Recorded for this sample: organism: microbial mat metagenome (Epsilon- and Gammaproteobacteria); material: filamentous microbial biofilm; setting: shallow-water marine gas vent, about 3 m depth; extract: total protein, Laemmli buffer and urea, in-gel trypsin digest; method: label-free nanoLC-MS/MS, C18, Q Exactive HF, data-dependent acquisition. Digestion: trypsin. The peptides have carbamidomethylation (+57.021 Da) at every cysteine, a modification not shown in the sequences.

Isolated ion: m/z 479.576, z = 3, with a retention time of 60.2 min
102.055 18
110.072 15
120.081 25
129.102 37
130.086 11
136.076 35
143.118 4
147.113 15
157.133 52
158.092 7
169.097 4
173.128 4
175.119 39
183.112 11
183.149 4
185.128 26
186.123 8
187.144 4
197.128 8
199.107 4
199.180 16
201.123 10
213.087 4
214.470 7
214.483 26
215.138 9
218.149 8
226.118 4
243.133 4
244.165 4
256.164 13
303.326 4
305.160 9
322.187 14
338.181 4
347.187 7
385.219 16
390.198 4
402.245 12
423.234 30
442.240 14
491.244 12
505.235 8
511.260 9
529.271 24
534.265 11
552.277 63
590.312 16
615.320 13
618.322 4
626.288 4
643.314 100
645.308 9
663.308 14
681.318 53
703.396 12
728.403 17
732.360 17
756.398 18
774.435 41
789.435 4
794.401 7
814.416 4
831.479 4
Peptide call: RVEGSNLEETFR
Probability: 99%
Alternative assignments: n/a
Bond coverage: 9 of 11 | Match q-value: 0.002
Peaks accounted for:
immonium E: 102.055
b2-17^2: 120.081
y1-17: 158.092
y1: 175.119
int. LE-28: 215.138
int. LE: 243.133
y2-17: 305.160
y2: 322.187
b3: 385.219
y3: 423.234
b4: 442.240
b5-18: 511.260
b5: 529.271
y4-18: 534.265
y4: 552.277
a6: 615.320
b6-17: 626.288
b6: 643.314
y5-18: 663.308
y5: 681.318
a7: 728.403
b7: 756.398
y6: 794.401